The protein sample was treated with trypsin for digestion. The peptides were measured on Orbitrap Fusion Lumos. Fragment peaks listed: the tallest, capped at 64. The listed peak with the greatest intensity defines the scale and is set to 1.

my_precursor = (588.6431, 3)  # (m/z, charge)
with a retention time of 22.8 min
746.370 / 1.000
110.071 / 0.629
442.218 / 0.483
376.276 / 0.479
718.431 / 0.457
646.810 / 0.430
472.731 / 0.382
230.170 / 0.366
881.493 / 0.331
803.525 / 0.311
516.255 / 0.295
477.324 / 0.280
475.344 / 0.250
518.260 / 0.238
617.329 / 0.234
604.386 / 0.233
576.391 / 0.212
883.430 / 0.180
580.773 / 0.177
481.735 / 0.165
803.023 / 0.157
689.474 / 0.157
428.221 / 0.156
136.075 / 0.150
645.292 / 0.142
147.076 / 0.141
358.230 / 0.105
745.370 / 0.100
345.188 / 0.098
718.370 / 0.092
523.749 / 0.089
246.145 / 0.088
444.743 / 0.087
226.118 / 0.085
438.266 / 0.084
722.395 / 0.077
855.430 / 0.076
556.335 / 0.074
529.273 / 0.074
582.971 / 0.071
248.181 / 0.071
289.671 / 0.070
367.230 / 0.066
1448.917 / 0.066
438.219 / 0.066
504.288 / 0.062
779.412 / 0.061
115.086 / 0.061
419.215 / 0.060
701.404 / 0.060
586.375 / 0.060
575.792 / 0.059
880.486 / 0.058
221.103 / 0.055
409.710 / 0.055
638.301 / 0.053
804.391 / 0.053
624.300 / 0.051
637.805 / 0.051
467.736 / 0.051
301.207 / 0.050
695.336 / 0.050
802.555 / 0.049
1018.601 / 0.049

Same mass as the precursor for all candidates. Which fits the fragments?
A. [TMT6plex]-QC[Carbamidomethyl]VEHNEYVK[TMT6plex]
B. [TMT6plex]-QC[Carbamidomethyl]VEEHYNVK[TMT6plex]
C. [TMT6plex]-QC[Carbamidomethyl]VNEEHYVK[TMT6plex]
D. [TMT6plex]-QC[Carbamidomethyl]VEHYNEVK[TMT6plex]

Chosen: D ([TMT6plex]-QC[Carbamidomethyl]VEHYNEVK[TMT6plex]).

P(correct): 0.99
Annotated peaks:
ion	m/z
y1	376.276
y2	475.344
y3	604.386
y4	718.431
y5	881.493
b1	358.230
b2	518.260
b3	617.329
b4	746.370
b5	883.430
b5 2+	442.218
b6 2+	523.749
b7 2+	580.773
b8 2+	645.292
y3-H2O	586.375
y4-NH3	701.404
y9-NH3 2+	695.336
a5	855.430
precursor-NH3 3+	582.971
immonium H	110.071
immonium Y	136.075
cleaved tag	230.170